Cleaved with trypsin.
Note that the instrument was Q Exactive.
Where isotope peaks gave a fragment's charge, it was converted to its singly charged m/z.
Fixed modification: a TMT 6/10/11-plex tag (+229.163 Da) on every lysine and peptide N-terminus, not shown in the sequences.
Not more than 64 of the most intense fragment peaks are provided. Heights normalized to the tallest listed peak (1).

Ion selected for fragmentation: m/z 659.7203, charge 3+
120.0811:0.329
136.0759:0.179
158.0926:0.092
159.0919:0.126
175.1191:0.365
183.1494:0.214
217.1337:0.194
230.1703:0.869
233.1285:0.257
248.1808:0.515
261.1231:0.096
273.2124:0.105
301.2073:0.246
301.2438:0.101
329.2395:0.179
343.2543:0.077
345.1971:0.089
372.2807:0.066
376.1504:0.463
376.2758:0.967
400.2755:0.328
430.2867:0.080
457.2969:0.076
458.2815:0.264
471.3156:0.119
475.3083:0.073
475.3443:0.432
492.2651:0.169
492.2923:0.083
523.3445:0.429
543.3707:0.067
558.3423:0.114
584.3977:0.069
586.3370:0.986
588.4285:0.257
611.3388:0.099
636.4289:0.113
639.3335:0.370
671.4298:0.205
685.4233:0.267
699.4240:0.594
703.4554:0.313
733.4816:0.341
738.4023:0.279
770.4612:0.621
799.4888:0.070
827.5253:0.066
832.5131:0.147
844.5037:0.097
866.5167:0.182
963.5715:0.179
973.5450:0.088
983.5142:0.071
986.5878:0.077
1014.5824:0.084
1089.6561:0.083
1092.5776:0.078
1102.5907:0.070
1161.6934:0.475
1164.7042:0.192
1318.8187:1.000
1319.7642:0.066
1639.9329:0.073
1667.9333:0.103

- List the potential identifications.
  VEQIAPFPYDLVK (0.99)

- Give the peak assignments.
  586.3370 b3, 376.2758 y1, 230.1703 tag ion, 770.4612 b5, 699.4240 b4, 376.1504 int(PYD), 475.3443 y2, 120.0811 Imm-F, 703.4554 y4, 458.2815 b2, 588.4285 y3, 671.4298 a4, 866.5167 y5, 329.2395 b1, 136.0759 Imm-Y, 963.5715 y6, 558.3423 a3, 301.2438 a1, 1014.5824 b7, 430.2867 a2, 986.5878 a7

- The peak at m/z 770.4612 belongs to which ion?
  The signal at m/z 770.4612 is annotated b5: the first 5 residues (VEQIA), charge 1+.

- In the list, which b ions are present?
  b1, b2, b3, b4, b5 and b7.

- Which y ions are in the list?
  y1, y2, y3, y4, y5 and y6.